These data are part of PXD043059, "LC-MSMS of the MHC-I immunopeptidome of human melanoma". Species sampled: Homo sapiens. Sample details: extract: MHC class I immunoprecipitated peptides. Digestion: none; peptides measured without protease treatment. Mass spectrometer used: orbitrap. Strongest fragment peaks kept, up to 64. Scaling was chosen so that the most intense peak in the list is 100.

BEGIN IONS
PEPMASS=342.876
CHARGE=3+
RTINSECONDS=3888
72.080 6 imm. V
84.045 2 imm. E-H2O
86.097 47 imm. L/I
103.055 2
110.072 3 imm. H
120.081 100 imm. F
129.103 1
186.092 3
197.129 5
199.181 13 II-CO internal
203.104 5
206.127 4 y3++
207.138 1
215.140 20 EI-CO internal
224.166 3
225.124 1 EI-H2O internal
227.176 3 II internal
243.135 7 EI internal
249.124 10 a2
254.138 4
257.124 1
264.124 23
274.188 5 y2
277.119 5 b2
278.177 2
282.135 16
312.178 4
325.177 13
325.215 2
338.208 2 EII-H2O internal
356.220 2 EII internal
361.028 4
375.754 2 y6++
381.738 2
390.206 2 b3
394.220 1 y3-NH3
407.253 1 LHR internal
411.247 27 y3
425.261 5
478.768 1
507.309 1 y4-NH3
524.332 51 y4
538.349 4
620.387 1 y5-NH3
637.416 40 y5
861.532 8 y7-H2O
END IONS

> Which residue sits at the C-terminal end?
V, valine.

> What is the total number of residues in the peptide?
A total of 8 residues.

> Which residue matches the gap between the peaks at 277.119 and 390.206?
A residue mass of 113.084, that of leucine or isoleucine (L/I), matches the observed gap of 113.087.

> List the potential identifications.
FEIILHRV, very high, 99%

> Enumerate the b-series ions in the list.
b2 and b3.